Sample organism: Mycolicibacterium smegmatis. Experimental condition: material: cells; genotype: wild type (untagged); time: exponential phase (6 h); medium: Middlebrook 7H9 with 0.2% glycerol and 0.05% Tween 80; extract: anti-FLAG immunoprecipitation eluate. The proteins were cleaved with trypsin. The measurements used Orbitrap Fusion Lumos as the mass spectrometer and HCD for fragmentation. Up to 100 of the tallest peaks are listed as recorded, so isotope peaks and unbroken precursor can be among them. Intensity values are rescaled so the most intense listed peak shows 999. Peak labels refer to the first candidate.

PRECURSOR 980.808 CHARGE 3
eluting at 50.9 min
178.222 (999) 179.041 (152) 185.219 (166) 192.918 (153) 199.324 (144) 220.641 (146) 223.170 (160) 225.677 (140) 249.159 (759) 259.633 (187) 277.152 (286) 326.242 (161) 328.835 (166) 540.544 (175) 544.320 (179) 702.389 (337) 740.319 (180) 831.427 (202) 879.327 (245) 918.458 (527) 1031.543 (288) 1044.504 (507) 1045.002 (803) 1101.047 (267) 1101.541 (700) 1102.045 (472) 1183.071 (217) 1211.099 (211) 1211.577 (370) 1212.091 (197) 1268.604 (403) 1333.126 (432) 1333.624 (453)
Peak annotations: y5 at 544.32, y7 at 702.39, y8 at 831.43, y9 at 918.46, y10 at 1031.54, y19^2+ at 1044.50, y20^2+ at 1101.05, y22^2+ at 1211.10, b2 at 277.15, b6 at 740.32, a2 at 249.16, y19^2+ M+1 at 1045.00
Best hit: LYENGYITYMRTDSTTLSESAINAAR, probability 90%
Monoisotopic mass: 2939.3971 Da
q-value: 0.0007
Species: Mycolicibacterium smegmatis
Order not fixed by the main ion series: L1-Y2, E3-N4, G5-Y6, T8-T16, S20-A21, I22-R26